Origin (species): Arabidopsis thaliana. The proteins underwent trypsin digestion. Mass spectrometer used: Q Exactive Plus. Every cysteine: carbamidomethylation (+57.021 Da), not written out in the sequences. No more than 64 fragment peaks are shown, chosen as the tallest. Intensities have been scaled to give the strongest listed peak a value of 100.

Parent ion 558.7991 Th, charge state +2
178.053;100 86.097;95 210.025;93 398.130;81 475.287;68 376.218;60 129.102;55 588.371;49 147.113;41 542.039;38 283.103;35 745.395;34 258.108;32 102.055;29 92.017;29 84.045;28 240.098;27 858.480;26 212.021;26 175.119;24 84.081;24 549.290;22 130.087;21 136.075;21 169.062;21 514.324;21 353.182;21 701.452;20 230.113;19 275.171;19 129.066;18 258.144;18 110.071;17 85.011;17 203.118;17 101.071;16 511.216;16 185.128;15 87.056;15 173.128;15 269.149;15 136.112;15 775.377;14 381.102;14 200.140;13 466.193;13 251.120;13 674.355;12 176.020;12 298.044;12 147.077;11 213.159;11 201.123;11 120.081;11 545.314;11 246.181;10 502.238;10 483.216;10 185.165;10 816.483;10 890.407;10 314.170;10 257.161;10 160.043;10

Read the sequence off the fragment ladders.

The precursor at m/z 558.7991, charge 2+, has a neutral mass of 1115.584 Da.

y-ion series, C-terminus onward, starting at 19.018 (water plus a proton):
y1 147.113: +128.095 = K
y2 275.171: +128.058 = Q
y3 376.218: +101.047 = T
y4 475.287: +99.069 = V
y5 588.371: +113.084 = L/I
y6 701.452: +113.081 = L/I
y7 816.483: +115.031 = D
Step from the final y ion to the whole peptide (MH+): 300.11 = a gap, perhaps H + Y, or N + W

Putting the steps together: <300.11>DLLVTQK. This is not a full sequence. L stands for leucine or isoleucine, which have the same mass.

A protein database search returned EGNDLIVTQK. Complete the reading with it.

The gap of 300.11 is EGN, calculated 300.107.
The whole peptide comes to 1115.582 Da, against 1115.584 measured.

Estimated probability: 99%
Annotated peaks:
m/z 84.05: imm. E-H2O
m/z 84.08: imm. K-NH3
m/z 86.10: imm. L/I
m/z 87.06: imm. N
m/z 101.07: imm. Q
m/z 102.06: a1
m/z 129.10: y1-H2O
m/z 130.09: y1-NH3
m/z 147.11: y1
m/z 169.06: b2-H2O
m/z 257.16: y2-H2O
m/z 258.14: y2-NH3
m/z 275.17: y2
m/z 283.10: b3-H2O
m/z 376.22: y3
m/z 398.13: b4-H2O
m/z 475.29: y4
m/z 511.22: b5-H2O
m/z 588.37: y5
m/z 701.45: y6
m/z 816.48: y7